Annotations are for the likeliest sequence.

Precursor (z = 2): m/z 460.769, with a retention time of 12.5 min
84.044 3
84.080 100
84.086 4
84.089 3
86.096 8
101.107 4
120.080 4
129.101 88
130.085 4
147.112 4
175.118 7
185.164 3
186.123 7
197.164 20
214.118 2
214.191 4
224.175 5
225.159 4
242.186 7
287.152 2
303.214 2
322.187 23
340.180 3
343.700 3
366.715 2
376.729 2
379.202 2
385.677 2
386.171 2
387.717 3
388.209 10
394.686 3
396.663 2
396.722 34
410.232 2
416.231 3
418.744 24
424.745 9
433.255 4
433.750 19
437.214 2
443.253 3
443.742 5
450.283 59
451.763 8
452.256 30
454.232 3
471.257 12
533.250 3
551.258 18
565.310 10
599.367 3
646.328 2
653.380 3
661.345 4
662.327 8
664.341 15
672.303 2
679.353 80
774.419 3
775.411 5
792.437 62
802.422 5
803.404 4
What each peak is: imm. K-NH3 = 84.080 | imm. L/I = 86.096 | a1+ = 101.107 | imm. F = 120.080 | y1-H2O+ = 129.101 | y1-NH3+ = 130.085 | y1+ = 147.112 | a2+ = 214.191 | b2-H2O+ = 224.175 | b2-NH3+ = 225.159 | b2+ = 242.186 | y2+ = 303.214 | y5++ = 340.180 | b6-NH3++ = 379.202 | b6++ = 387.717 | y6-NH3++ = 388.209 | y6++ = 396.722 | y3-NH3+ = 433.255 | y3+ = 450.283 | precursor-H2O++ = 451.763 | precursor-NH3++ = 452.256 | b4-NH3+ = 454.232 | b4+ = 471.257 | internal-NDFR = 533.250 | y4+ = 565.310 | y5-H2O+ = 661.345 | y5-NH3+ = 662.327 | y5+ = 679.353 | b6+ = 774.419 | y6-NH3+ = 775.411 | y6+ = 792.437
Interpretation: KINDFRK
ID confidence: very high
Runners-up: none found
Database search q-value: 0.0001
Neutral mass: 919.523 Da

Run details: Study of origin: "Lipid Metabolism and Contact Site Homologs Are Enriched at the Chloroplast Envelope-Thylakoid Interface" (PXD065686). The biological source of the sample is Lathyrus oleraceus. Experimental condition: material: chloroplast membrane fraction; extract: sucrose gradient membrane fraction, in-gel tryptic digest. The proteins were cleaved with trypsin. Instrument of acquisition: Orbitrap Eclipse.